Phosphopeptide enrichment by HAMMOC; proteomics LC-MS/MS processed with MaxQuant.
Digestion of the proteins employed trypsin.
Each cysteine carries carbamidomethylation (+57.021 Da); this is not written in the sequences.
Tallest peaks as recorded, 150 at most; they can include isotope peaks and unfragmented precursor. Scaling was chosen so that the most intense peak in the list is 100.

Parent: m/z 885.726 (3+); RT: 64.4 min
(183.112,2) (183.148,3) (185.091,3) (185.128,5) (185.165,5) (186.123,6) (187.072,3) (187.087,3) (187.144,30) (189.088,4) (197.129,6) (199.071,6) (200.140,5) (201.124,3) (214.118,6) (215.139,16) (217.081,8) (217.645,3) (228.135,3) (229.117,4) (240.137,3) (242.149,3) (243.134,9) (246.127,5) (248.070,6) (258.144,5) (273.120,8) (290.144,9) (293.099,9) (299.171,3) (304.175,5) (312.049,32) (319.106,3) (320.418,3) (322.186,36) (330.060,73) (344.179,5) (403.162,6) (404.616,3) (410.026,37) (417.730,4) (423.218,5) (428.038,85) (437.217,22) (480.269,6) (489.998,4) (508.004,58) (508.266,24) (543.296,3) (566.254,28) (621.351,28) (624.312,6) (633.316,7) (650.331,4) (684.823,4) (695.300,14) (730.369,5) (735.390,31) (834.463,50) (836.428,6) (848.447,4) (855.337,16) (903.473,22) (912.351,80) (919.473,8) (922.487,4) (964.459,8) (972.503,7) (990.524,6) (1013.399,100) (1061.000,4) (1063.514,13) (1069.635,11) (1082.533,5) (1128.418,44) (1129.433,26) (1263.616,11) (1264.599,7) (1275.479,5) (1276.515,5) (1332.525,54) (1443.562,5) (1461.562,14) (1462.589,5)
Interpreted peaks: 290.14 [y2]; 437.22 [y3]; 566.25 [y4]; 695.30 [y5]; 855.34 [y6]; 912.35 [y7]; 1013.40 [y8]; 1128.42 [y9]; 1275.48 [y10]; 1332.53 [y11]; 1461.56 [y12]; 185.13 [b2]; 322.19 [b3]; 508.27 [b4]; 621.35 [b5]; 735.39 [b6]; 834.46 [b7]; 417.73 [b7²⁺]; 273.12 [y2-NH3]; 1443.56 [y12-H2O]; 304.18 [b3-H2O]; 903.47 [b8-H2O]; 1063.51 [b9-H2O]; 480.27 [a4]; 186.12 [internal NV-CO]; 187.07 [internal EG]; 189.09 [internal DT-CO]; 199.07 [internal DT-H2O]; 200.14 [internal LN-CO]; 214.12 [internal NV]; 215.14 [internal LE-CO]; 217.08 [internal DT]; 228.14 [internal LN]; 243.13 [internal LE]; 248.07 [internal SC]; 319.11 [internal TGC]; 403.16 [internal CLE]
Putative peptide: ALHWLNVSCLEGFDTGCEEFDR, 99%
Cleavages seen: 17 of 21
Measured neutral mass: 2654.156 Da